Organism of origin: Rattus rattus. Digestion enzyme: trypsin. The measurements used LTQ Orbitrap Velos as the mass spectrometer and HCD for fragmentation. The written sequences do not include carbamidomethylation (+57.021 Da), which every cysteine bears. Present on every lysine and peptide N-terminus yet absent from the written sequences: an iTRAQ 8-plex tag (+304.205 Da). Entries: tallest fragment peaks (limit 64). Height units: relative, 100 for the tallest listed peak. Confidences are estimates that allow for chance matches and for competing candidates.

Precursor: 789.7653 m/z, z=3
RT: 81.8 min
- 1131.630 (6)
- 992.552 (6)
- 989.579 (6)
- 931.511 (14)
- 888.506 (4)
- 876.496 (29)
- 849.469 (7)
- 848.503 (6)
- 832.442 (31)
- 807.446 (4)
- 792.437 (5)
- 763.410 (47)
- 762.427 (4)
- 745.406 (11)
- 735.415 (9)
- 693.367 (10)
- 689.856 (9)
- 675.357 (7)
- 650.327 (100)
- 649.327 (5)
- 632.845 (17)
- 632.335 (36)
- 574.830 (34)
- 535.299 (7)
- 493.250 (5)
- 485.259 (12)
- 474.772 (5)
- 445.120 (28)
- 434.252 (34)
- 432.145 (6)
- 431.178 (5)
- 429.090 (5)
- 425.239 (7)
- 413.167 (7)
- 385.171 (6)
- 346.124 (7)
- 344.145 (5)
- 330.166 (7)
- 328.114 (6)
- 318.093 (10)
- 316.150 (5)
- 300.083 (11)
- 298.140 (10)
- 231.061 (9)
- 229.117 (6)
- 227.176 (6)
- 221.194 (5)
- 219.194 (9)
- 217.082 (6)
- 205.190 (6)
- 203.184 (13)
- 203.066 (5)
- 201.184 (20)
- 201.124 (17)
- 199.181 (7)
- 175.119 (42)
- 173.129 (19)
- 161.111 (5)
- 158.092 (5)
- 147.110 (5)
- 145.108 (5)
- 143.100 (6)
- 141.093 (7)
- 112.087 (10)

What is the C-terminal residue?
It is arginine (R).

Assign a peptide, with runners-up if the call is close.
ETDLLLDDSLVSLFGNRR, probability 99%

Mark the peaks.
y1: 175.119
y6: 762.427
y7: 849.469
y7^2: 425.239
y8^2: 474.772
y10^2: 574.830
y11^2: 632.335
y12^2: 689.856
b1: 434.252
b2: 535.299
b3: 650.327
b4: 763.410
b5: 876.496
b6: 989.579
y1-NH3: 158.092
y4-NH3: 485.259
y7-NH3: 832.442
y8-NH3: 931.511
y10-NH3: 1131.630
b4-H2O: 745.406
a4: 735.415
a5: 848.503
SL-CO internal: 173.129
LL-CO internal: 199.181
SL internal: 201.124
DS internal: 203.066
TD internal: 217.082
LL internal: 227.176
DL internal: 229.117
DD internal: 231.061
DSL-H2O internal: 298.140
DDS-H2O internal: 300.083
DSL internal: 316.150
DDS internal: 318.093
TDL internal: 330.166
LDD internal: 344.145
LDDS internal: 431.178
imm. R-NH3: 112.087
y11^2 13C: 632.845